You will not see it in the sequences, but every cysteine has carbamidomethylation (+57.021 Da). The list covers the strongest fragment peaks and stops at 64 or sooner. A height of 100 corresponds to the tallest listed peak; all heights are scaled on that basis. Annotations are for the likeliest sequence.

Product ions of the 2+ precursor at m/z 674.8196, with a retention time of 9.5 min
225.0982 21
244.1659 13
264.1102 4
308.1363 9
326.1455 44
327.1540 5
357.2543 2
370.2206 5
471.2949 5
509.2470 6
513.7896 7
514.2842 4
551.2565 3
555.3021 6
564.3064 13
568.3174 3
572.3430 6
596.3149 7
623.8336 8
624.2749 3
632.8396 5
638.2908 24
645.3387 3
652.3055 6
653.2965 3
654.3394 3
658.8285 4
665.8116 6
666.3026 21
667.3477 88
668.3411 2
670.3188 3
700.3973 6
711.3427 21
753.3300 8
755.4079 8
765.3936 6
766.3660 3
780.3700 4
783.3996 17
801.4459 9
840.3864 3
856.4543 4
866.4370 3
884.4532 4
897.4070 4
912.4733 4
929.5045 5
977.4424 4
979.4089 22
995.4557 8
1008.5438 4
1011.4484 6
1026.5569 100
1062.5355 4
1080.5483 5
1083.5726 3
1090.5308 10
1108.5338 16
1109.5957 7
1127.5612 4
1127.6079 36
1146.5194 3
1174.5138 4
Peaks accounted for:
- b3, 370.22
- y4, 509.25
- a5, 568.32
- b5, 596.31
- y5, 638.29
- parent-H2O²⁺, 665.81
- parent-NH3²⁺, 666.30
- b6, 711.34
- b7, 840.39
- b8, 897.41
- y8, 979.41
- b9, 1011.45
- a10, 1146.52
- b10, 1174.51
ID: NVRPEDEGNYR (0.99)
Mods: none
Precursor mass error: +5.9 ppm
Share of listed intensity explained: 20%
From protein: Ig-like domain-containing protein (EDS130_LOCUS21948, A0A814RWQ2)
Location: 4092-4102
Residues the ladder does not order: N1-R3, P4-E5

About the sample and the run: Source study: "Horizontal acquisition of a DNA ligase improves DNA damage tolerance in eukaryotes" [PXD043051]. The sample was obtained from Adineta vaga. Recorded for this sample: material: whole animal soluble protein extract. Proteolytic enzyme: trypsin. The data come from timsTOF Pro.